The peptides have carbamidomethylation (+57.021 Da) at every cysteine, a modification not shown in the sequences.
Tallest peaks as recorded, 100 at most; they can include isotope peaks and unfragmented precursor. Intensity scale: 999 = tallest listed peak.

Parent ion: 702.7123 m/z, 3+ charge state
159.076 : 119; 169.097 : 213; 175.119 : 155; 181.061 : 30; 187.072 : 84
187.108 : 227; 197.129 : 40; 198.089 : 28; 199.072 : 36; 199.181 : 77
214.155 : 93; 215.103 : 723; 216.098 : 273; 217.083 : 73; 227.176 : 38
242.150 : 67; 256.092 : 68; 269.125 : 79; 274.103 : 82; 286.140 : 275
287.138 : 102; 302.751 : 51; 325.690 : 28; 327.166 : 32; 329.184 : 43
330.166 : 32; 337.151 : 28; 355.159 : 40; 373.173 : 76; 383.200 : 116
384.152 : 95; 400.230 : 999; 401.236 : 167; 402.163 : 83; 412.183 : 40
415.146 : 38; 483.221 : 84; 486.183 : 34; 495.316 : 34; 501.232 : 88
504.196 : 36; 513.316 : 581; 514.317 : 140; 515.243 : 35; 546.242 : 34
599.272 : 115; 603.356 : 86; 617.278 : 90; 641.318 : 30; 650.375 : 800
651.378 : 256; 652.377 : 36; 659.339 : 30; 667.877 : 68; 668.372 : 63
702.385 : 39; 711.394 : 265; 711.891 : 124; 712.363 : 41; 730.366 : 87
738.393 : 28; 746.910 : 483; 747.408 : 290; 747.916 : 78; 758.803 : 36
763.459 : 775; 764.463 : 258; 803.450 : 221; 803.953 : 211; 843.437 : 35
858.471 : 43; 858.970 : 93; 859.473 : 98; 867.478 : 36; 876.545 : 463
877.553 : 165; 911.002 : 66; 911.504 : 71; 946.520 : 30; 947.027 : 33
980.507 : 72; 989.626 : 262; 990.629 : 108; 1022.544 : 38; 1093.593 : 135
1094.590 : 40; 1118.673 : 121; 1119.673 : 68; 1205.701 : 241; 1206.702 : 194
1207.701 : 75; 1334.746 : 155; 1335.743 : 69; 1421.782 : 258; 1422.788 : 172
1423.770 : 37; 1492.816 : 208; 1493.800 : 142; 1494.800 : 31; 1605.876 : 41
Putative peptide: VDASQIASESELILHLPQR
Estimated confidence: 99%
Could also be: none close
Mods: none; Calculated monoisotopic mass: 2105.1117 Da; Error: +1.6 ppm; Bond coverage: 16 of 18; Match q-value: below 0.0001; Species: Drosophila melanogaster; Observed mass: 2105.115 Da; Order not shown by the fragments: V1-D2, P17-Q18
Annotated peaks:
159.08	AS internal
175.12	y1
187.07	DA internal
187.11	a2
198.09	SQ-H2O internal
199.07	SE-H2O internal
199.18	LI-CO internal
214.16	QI-CO internal
215.10	b2
216.10	SQ internal
217.08	SE internal
227.18	LI internal
242.15	QI internal
256.09	DAS-H2O internal
269.13	ASQ-H2O internal
274.10	DAS internal
286.14	b3
287.14	ASQ internal
325.69	y5²⁺
329.18	SQI internal
330.17	SEL internal
355.16	b4-H2O
373.17	b4
383.20	y3-NH3
400.23	y3
401.24	y3 isotope
402.16	DASQ internal
483.22	b5-H2O
495.32	y8²⁺
501.23	b5
513.32	y4
514.32	y4 isotope
603.36	y10²⁺
650.38	y5
651.38	y5 isotope
652.38	y5 2nd isotope
667.88	y11²⁺
668.37	y11²⁺ isotope
711.39	y12²⁺
711.89	y12²⁺ isotope
738.39	y13-NH3²⁺
746.91	y13²⁺
747.41	y13²⁺ isotope
747.92	y13²⁺ 2nd isotope
763.46	y6
764.46	y6 isotope
803.45	y14²⁺
803.95	y14²⁺ isotope
858.47	y15-H2O²⁺
858.97	y15-NH3²⁺
859.47	y15-NH3²⁺ isotope
867.48	y15²⁺
876.55	y7
877.55	y7 isotope
911.00	y16²⁺
911.50	y16²⁺ isotope
946.52	y17²⁺
947.03	y17²⁺ isotope
989.63	y8
990.63	y8 isotope
1118.67	y9
1119.67	y9 isotope
1205.70	y10
1206.70	y10 isotope
1207.70	y10 2nd isotope
1334.75	y11
1335.74	y11 isotope
1421.78	y12
1422.79	y12 isotope
1492.82	y13

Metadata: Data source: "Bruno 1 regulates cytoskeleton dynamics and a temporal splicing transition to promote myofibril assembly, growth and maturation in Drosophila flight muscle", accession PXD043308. The sample derives from Drosophila melanogaster. Sample details: material: flight muscle. Enzyme used for proteolysis: trypsin. Tandem mass spectra were obtained on Q Exactive HF by means of HCD fragmentation.